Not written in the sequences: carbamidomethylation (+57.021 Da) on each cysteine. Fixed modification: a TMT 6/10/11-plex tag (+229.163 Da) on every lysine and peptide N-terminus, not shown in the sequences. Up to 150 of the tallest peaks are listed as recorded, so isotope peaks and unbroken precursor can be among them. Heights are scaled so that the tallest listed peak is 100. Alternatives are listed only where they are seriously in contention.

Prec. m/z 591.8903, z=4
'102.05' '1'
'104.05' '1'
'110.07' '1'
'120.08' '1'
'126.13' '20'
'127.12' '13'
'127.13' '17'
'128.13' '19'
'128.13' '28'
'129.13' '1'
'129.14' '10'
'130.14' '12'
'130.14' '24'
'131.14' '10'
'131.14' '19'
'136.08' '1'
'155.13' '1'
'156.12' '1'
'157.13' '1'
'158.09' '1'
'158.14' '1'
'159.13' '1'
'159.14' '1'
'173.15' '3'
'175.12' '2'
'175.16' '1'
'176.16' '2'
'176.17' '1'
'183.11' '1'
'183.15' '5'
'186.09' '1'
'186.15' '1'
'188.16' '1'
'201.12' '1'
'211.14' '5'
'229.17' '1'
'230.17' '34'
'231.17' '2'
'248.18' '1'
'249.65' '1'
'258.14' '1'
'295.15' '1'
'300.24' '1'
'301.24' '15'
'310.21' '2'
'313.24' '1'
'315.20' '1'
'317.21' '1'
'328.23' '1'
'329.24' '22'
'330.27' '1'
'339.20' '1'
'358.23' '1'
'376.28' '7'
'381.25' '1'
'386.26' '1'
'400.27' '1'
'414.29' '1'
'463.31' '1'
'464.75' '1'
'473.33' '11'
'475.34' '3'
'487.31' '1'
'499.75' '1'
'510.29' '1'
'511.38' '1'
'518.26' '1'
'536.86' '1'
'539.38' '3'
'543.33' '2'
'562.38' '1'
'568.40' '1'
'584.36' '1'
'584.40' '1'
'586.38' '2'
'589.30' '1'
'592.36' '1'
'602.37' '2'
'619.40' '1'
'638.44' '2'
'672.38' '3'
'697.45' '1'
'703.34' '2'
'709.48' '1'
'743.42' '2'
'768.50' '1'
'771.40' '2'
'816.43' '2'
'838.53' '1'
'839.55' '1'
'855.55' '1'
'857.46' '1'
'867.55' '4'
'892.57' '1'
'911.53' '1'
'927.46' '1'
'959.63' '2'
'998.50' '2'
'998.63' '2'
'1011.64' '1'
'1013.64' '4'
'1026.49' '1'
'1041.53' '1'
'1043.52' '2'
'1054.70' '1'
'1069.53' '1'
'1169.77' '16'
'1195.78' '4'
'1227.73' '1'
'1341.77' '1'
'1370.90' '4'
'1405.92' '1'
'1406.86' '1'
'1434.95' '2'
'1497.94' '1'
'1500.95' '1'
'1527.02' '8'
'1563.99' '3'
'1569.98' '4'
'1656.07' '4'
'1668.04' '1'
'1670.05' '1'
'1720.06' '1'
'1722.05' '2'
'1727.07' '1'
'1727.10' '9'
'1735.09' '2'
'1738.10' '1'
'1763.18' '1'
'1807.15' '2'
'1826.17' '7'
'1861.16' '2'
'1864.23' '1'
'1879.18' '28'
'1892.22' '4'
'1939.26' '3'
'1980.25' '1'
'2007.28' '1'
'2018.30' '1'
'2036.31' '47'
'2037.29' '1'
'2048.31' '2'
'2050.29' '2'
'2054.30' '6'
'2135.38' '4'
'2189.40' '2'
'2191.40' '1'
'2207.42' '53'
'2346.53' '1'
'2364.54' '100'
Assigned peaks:
  376.28 y(1) +K
  473.33 y(2) +P
  602.37 y(3) +E
  959.63 y(4) +K
  536.86 y(5)^2 +L
  1169.77 y(6) +P
  1527.02 y(7) +K
  1656.07 y(8) +E
  1727.10 y(9) +A
  1826.17 y(10) +V
  1939.26 y(11) +L
  2036.31 y(12) +P
  329.24 b(1) +V
  539.38 b(3) +PL
  638.44 b(4) +V
  709.48 b(5) +A
  838.53 b(6) +E
  1195.78 b(7) +K
  1405.92 b(9) +PL
  1763.18 b(10) +K
  1892.22 b(11) +E
  584.36 y(3)-18
  1054.70 y(5)-18
  2018.30 y(12)-18
  301.24 a(1)
  511.38 a(3)
  1864.23 a(11)
  2364.54 prec
  310.21 internal PLV
  381.25 internal PLVA
  510.29 internal PLVAE
  568.40 internal KPL
  697.45 internal EKPL
  867.55 internal PLVAEK
  102.05 imm E
  230.17 tag ion
  126.13 tag reporter
  127.12 tag reporter
  127.13 tag reporter
  128.13 tag reporter
  128.13 tag reporter
  129.13 tag reporter
  129.14 tag reporter
  130.14 tag reporter
  130.14 tag reporter
  131.14 tag reporter
  131.14 tag reporter
  231.17 tag ion iso1
Interpretation: VPLVAEKPLKEPK
Reliability: very high, 99%
Runners-up: none close
Modified residues: only the fixed ones
Theoretical neutral mass: 2363.5327 Da
Error: -0.3 ppm
Share of listed intensity explained: 70%
Taxon: Homo sapiens
Measured neutral mass: 2363.532 Da
Order not shown by the fragments: none

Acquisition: The sample was sourced from Homo sapiens. The sample: material: esophageal biopsy; multiplexed: Barrett's esophagus, paired adjacent normal and non-Barrett's control biopsies. Protein cleavage by trypsin. Note that the instrument was Q Exactive HF-X. Peaks come from MaxQuant's processed lists, in which most multiply charged fragments are given as 1+.